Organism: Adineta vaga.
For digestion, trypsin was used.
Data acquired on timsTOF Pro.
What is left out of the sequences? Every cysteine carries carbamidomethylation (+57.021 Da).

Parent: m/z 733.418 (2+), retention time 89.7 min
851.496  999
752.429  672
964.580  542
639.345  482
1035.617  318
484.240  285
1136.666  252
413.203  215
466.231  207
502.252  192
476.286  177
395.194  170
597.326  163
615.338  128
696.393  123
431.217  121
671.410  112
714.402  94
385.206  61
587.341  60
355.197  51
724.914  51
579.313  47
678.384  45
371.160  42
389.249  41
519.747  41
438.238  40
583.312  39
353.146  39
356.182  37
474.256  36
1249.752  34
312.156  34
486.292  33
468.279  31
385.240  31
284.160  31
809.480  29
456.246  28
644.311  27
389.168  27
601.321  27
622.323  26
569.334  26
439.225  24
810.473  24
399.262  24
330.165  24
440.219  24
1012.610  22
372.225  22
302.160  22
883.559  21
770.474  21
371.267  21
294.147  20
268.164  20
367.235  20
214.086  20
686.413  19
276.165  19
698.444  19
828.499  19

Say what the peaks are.
851.496 is y7; 752.429 is y6; 964.580 is y8; 639.345 is y5; 1035.617 is y9; 484.240 is b5-H2O; 1136.666 is y10; 413.203 is b4-H2O; 502.252 is b5; 476.286 is y4; 597.326 is b6-H2O; 615.338 is b6; 696.393 is b7-H2O; 431.217 is b4; 714.402 is b7; 587.341 is a6; 389.249 is y3; 474.256 is a5; 1249.752 is y11; 312.156 is b3-H2O; 809.480 is b8-H2O; 622.323 is y5-NH3; 399.262 is internal LTAL; 330.165 is b3; 372.225 is y3-NH3; 276.165 is y2

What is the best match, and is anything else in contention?
ESLTALVLYSLTR
Probability correct: 99%

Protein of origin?
Uncharacterized protein (EDS130_LOCUS9512, A0A813ZAA8, Adineta ricciae), residues 1424 to 1436 (not unique: other genes encoding it, 1).

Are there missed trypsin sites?
Missed cleavages: none.

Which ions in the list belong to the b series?
b3, b4, b5, b6 and b7.

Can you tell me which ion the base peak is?
Ion: y7. m/z: 851.496. Corresponds to the last 7 residues (VLYSLTR), charge 1+.